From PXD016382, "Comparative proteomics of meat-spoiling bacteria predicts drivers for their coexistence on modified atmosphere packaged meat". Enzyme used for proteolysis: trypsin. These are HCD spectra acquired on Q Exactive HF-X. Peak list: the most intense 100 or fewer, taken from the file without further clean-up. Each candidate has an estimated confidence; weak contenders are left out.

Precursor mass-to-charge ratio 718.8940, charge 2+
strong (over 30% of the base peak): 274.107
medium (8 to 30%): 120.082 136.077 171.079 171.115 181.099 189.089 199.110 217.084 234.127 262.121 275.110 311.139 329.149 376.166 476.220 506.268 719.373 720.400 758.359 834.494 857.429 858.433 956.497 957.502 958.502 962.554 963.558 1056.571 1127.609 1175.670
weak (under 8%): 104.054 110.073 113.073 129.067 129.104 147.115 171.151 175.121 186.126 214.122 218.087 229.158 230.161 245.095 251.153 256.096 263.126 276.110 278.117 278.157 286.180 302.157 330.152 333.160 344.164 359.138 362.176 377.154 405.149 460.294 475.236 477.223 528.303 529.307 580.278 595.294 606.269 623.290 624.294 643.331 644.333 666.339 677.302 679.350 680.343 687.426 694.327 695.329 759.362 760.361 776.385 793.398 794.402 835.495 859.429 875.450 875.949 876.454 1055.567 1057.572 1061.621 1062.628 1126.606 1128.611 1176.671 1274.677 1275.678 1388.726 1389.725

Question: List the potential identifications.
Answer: NFNVQFNLTALR (0.99)

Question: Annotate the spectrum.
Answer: F immonium at 120.082, y1 at 175.121, a2 at 234.127, b2-NH3 at 245.095, b2 at 262.121, b2 iso1 at 263.126, internal LTA at 286.180, b3-NH3 at 359.138, b3 at 376.166, y4 at 460.294, b4 at 475.236, y6 at 687.426, y7 at 834.494, y7 iso1 at 835.495, y8 at 962.554, y8 iso1 at 963.558, y9 at 1061.621, y9 iso1 at 1062.628, y10 at 1175.670, y10 iso1 at 1176.671

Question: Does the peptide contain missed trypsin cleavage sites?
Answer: The peptide contains none.

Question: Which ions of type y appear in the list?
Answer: y1, y4, y6, y7, y8, y9 and y10.

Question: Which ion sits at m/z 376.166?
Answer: The m/z 376.166 peak is b3, meaning the first 3 residues (NFN), charge 1+.

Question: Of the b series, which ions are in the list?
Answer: b2, b3 and b4.